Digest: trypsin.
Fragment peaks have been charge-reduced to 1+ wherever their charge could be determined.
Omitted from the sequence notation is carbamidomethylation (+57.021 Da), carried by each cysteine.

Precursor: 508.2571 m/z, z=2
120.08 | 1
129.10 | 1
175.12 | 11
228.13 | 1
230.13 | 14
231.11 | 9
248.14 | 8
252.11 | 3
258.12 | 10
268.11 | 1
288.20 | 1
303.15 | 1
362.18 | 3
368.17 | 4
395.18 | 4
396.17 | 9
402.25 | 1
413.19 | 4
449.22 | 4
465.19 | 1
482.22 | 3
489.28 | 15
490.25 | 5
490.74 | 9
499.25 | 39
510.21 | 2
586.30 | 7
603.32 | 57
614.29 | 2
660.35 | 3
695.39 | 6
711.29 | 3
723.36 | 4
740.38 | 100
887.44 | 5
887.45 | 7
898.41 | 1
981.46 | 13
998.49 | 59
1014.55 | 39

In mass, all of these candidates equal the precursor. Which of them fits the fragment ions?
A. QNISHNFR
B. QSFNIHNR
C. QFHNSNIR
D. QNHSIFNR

C - QFHNSNIR.

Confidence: secure
Fragment assignments: 175.12 -> y1 +R | 288.20 -> y2 +I | 402.25 -> y3 +N | 489.28 -> y4 +S | 603.32 -> y5 +N | 740.38 -> y6 +H | 887.45 -> y7 +F | 413.19 -> b3 +QFH | 586.30 -> y5-NH3 | 723.36 -> y6-NH3 | 362.18 -> y6-NH3++ | 258.12 -> b2-H2O | 395.18 -> b3-H2O | 396.17 -> b3-NH3 | 510.21 -> b4-NH3 | 711.29 -> b6-NH3 | 248.14 -> a2 | 499.25 -> precursor-H2O++ | 228.13 -> internal NI | 252.11 -> internal HN | 120.08 -> imm. F